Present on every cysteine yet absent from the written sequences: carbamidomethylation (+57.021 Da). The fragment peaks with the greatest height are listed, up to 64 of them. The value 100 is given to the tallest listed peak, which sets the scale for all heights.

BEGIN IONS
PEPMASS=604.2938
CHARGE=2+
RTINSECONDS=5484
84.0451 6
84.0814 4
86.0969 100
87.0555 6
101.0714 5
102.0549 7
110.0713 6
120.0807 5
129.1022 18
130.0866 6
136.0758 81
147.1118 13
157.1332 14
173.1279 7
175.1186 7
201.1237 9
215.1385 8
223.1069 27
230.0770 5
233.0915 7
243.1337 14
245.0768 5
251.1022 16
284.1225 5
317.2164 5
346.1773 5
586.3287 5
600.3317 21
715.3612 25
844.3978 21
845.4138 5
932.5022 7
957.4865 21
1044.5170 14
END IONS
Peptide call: YSLEDGPEGIK
Reliability: almost certain, 99%
Modifications: none | Elemental formula: C53H82N12O20 | Error: -3.1 ppm | Share of listed intensity explained: 87% | Bonds covered: 7 of 10 | Source protein: glutamate synthase (ferredoxin) (glsF, B8CE01) | Position in protein: 668-678 | Measured neutral mass: 1206.573 Da | Order not shown by the fragments: G6-E8, G9-I10
Annotated peaks: [(86.0969, "immonium L/I"), (136.0758, "immonium Y"), (223.1069, "a2"), (715.3612, "y7"), (600.3317, "y6"), (844.3978, "y8"), (957.4865, "y9"), (129.1022, "y1-H2O"), (251.1022, "b2"), (1044.5170, "y10"), (243.1337, "internal LE"), (147.1118, "y1"), (201.1237, "internal SL"), (215.1385, "internal LE-CO"), (173.1279, "internal SL-CO"), (102.0549, "immonium E"), (233.0915, "b2-H2O"), (84.0451, "immonium E-H2O"), (130.0866, "y1-NH3"), (245.0768, "internal ED"), (317.2164, "y3"), (284.1225, "internal GPE"), (346.1773, "b3-H2O"), (84.0814, "immonium K-NH3")]

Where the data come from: The sample: organism: Thalassiosira pseudonana; strain: CCMP1335; material: whole cells; treatment: zinc added (no cobalt); time: log phase; medium: EDTA-buffered trace metal seawater medium. Digestion was done with trypsin. The mass spectrometer was Q Exactive.